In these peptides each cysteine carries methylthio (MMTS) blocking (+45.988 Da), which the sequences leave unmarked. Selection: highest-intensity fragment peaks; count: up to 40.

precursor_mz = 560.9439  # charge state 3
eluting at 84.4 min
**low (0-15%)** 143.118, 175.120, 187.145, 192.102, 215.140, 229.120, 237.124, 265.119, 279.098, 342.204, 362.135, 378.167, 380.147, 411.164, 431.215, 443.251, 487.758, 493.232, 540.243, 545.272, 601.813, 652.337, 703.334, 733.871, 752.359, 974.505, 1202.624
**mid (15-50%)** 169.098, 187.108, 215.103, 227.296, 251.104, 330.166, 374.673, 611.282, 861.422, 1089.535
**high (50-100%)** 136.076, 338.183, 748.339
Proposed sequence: VDYTIDLLHASDYR
How sure: firm
PTMs: none
Chemical formula: C75H113N19O25
Calculated monoisotopic mass: 1679.8155 Da
Explained intensity: 89%
Bonds covered: 11 of 13
Specificity: one end was not made by the enzyme
Interpreted peaks:
- y1 +R, 175.120
- y2 +Y, 338.183
- y4 +SD, 540.243
- y5 +A, 611.282
- y6 +H, 748.339
- y6 2+, 374.673
- y7 +L, 861.422
- y7 2+, 431.215
- y8 +L, 974.505
- y8 2+, 487.758
- y9 +D, 1089.535
- y9 2+, 545.272
- y10 +I, 1202.624
- y10 2+, 601.813
- y11 2+ +T, 652.337
- y12 2+ +Y, 733.871
- b2 +VD, 215.103
- b3 +Y, 378.167
- a2, 187.108
- TI-CO internal, 187.145
- TI internal, 215.140
- ID internal, 229.120
- YT-CO internal, 237.124
- DY-CO internal, 251.104
- YT internal, 265.119
- DY internal, 279.098
- TID internal, 330.166
- IDL internal, 342.204
- DYT-H2O internal, 362.135
- DYT internal, 380.147
- HASD internal, 411.164
- TIDL internal, 443.251
- DYTI internal, 493.232
- immonium Y, 136.076

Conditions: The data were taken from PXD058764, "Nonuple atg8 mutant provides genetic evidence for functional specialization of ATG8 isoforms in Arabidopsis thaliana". The sample was prepared from Arabidopsis thaliana. Sample details: strain: Col-0; material: seedlings, 7-day-old; extract: streptavidin pull-down of biotinylated proteins, on-bead trypsin digest. enzyme=trypsin. These are HCD spectra acquired on Orbitrap Exploris 480.